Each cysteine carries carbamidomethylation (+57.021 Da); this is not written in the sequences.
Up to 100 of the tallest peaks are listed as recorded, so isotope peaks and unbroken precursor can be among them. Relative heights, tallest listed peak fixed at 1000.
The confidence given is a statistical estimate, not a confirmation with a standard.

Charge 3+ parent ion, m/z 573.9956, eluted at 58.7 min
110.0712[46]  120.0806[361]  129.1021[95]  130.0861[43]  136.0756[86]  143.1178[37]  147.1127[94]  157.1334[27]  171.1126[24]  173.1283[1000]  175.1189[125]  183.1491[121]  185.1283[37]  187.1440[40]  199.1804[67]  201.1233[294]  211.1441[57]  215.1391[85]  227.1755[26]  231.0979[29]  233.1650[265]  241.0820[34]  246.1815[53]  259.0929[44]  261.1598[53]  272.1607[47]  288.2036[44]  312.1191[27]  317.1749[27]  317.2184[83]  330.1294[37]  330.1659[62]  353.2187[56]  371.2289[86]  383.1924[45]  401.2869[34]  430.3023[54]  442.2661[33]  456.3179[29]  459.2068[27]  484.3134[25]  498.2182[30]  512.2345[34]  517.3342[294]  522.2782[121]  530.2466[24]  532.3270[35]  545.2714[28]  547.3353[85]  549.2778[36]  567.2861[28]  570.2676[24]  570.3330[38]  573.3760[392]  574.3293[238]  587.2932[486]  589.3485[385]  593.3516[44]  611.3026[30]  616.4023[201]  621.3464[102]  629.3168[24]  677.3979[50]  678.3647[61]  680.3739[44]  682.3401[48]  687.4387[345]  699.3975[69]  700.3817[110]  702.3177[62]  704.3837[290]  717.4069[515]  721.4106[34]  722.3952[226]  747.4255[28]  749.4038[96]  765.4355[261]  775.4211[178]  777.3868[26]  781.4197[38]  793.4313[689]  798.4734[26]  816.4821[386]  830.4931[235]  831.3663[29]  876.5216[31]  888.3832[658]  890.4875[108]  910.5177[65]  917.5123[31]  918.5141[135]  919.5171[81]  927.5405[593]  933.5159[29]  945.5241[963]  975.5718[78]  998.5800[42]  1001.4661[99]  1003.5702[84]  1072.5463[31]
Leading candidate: HRVEVTAPLQGMILR
Confidence: very strong
Alternatives: none close
Theoretical neutral mass: 1718.9614 Da
Precursor mass error: +2.1 ppm
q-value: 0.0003
Observed mass: 1718.965 Da
Fragment matches:
175.1189  y1 +R
288.2036  y2 +L
401.2869  y3 +I
532.3270  y4 +M
589.3485  y5 +G
717.4069  y6 +Q
830.4931  y7 +L
927.5405  y8 +P
998.5800  y9 +A
522.2782  b4
621.3464  b5 +V
722.3952  b6 +T
793.4313  b7 +A
890.4875  b8 +P
1003.5702  b9 +L
700.3817  y6-17
910.5177  y8-17
704.3837  b6-18
775.4211  b7-18
593.3516  a5
765.4355  a7
975.5718  a9
272.1607  int(VTA)
330.1659  int(EVT)
110.0712  Imm-H
Likely interfering peptide: FLGEDPWER, 2+, precursor 574.77. Ions: b2 261.1598, y4 587.2932, y5 702.3177, y6 831.3663, y7 888.3832, y8 1001.4661

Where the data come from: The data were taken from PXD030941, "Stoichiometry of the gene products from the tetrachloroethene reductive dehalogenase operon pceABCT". The proteins had been digested by trypsin. Run on Orbitrap Exploris 480.